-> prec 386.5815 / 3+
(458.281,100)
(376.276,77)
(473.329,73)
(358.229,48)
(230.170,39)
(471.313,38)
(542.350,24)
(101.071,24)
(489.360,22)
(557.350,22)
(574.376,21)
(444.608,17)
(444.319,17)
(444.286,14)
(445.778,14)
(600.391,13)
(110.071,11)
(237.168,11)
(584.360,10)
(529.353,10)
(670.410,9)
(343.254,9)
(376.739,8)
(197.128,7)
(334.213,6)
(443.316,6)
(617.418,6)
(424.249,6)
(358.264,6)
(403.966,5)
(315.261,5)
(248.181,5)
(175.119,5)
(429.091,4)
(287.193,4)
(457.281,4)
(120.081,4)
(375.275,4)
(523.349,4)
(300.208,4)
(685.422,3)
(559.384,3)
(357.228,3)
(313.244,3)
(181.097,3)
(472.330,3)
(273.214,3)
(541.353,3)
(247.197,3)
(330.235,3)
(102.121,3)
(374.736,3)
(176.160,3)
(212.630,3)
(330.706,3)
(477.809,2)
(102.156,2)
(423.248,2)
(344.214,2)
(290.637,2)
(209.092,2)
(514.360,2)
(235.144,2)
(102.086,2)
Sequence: [+229.1629]-GSPLTPK[+229.1629]
Conf.: more likely than not
Next best: nothing close
Assignments:
whole tag: 230.170
y(2)^2: 237.168
b(1): 287.193
y(1)-18: 358.264
y(1): 376.276
y(2): 473.329
y(3)-17: 557.350
y(3): 574.376
b(4): 584.360

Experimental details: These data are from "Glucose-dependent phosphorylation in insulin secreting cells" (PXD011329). Biological source: Rattus norvegicus. Conditions of this sample: strain: INS-1E; material: cell lysate; medium: Krebs-Ringer bicarbonate HEPES buffer; multiplexed conditions: high glucose 16.7 mM and low glucose 2.5 mM at 5, 30 and 60 min. The protease here was trypsin. The spectra were recorded on LTQ Orbitrap Elite.